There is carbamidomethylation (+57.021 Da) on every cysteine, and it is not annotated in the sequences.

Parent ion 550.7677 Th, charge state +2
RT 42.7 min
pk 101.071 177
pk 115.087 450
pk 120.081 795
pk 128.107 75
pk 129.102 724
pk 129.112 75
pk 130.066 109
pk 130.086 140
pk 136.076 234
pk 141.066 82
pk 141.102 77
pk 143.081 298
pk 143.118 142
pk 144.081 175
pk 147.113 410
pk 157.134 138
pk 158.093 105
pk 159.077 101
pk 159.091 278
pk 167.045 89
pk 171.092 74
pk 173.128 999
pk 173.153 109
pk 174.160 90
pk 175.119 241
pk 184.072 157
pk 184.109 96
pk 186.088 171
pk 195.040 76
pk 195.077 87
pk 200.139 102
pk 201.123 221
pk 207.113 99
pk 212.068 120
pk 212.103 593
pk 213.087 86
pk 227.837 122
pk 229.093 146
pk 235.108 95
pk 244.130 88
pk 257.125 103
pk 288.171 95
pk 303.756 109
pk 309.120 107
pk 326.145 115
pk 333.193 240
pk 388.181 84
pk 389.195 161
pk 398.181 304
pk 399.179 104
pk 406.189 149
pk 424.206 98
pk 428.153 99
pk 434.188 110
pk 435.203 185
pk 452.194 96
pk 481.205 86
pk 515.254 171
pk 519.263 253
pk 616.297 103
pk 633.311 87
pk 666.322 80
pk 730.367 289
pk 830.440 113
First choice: AANNPNWWK
Match confidence: 0.99
Next best: none
PTMs: none
Formula: C51H69N15O13
Calculated mass: 1099.5199 Da
Error: +0.8 ppm
Intensity explained: 31%
Backbone bonds with an ion: 7 of 8
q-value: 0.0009
Source protein: Importin-9 (Ipo9, Q9VGP4)
Organism: Drosophila melanogaster
Residues the ladder does not order: N6-W7
Fragment ions: 129.102 [y1-H2O], 115.087 [a2], 147.113 [y1], 398.181 [int(PNW)], 143.081 [b2], 730.367 [y5], 159.091 [imm(W)], 333.193 [y2], 515.254 [y8++], 130.086 [y1-NH3], 326.145 [int(NNP)], 257.125 [b3], 633.311 [y4]

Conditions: Sample source (organism): Drosophila melanogaster. The study asks how Drosophila Neuroligin 2 (DNlg2) controls F-actin assembly at the neuromuscular junction. Mass spectrometry was used to find DNlg2-interacting proteins. One experiment used GFP-Trap pull-down of EGFP-tagged DNlg2 against a GFP-only control. The other used GST pull-downs of the extracellular and intracellular DNlg2 fragments incubated with adult fly head lysate. Sample details: extract: affinity pull-down. The proteins underwent trypsin digestion. For these measurements the instrument was Q Exactive and fragmentation was done by HCD.